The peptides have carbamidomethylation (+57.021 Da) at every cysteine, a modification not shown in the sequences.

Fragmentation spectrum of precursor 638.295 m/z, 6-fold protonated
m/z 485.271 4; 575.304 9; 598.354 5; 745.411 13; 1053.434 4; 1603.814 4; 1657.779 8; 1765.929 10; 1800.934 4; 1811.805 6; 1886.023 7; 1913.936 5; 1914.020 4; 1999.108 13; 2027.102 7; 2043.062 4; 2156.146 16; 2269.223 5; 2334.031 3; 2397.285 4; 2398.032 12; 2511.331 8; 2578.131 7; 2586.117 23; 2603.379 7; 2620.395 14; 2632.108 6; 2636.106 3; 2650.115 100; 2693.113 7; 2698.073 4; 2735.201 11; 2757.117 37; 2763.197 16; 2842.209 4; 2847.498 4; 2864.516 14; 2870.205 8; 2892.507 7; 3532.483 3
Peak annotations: y5 at 575.30, y7 at 745.41, b24 at 2757.12, b25 at 2870.21, y15-H2O at 1603.81, a25 at 2842.21
Peptide candidates:
1. GRCGGRM(+31.99)FDCRDVAFTVGEGEDHDIPIGIDKALE | 0.30

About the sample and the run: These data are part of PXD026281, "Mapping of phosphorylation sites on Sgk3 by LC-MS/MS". Species of origin: Homo sapiens. The study maps phosphorylation sites on recombinant human Sgk3 kinase purified from two expression hosts, insect Sf9 cells and human HEK 293T cells, to check stimulation loop, turn motif and hydrophobic motif phosphorylation. Each purified protein was digested with GluC and analysed by LC-MS/MS. The sample: strain: HEK 293T cells (expression host); material: purified recombinant Sgk3 protein; extract: GluC digest. Enzyme: Glu-C. Instrument: Q Exactive. Peaks come from MaxQuant's processed lists, in which most multiply charged fragments are given as 1+.